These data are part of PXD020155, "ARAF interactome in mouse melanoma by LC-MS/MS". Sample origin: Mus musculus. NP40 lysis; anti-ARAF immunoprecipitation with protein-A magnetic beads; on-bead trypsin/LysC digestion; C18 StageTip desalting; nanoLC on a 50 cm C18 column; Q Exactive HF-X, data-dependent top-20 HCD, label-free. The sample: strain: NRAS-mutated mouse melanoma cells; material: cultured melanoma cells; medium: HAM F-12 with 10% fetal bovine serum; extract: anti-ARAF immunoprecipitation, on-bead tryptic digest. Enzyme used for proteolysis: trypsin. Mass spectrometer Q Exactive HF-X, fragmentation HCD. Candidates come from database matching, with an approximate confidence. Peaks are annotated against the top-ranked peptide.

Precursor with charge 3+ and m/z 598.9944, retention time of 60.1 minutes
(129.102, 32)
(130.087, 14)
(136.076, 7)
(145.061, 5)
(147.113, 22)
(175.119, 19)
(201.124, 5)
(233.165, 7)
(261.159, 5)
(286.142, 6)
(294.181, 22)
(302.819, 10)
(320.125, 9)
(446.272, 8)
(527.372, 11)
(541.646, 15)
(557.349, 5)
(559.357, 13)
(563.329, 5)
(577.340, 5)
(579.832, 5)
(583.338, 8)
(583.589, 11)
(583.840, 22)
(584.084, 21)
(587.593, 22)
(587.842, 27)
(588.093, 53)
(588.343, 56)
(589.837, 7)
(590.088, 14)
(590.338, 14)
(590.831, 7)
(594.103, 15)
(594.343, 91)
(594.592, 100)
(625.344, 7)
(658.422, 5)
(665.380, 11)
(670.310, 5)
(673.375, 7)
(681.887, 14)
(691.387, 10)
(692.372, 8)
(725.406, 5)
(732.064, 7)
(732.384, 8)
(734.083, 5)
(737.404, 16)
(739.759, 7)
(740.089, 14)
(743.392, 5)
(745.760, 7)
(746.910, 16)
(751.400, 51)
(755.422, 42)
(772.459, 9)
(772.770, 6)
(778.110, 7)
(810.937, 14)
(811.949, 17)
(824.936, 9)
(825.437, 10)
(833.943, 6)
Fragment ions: 147.113 [y1 +K]; 294.181 [y2 +F]; 625.344 [y11^2]; 681.887 [y12^2 +L]; 755.422 [y13^2 +F]; 541.646 [y14^3 +I]; 286.142 [b3 +GDI]; 751.400 [b14^2]; 824.936 [b15^2 +F]; 129.102 [y1-H2O]; 130.087 [y1-NH3]; 673.375 [y12-NH3^2]; 746.910 [y13-NH3^2]; 145.061 [a2]; 825.437 [b15^2 13C]
Sequences that fit:
1. GDIFLVRGGMRAVEFK (prob. 90%)
Chemical formula: C81H131N23O21S | Monoisotopic mass: 1793.9611 Da | Error: +0.2 ppm | Share of listed intensity explained: 26% | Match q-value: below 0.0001 | From protein: Transitional endoplasmic reticulum ATPase (Vcp, Q01853) | Residues: 149-164 | Organism: Mus musculus | Neutral mass: 1793.961 Da | Residues the ladder does not order: G1-D2, V6-E14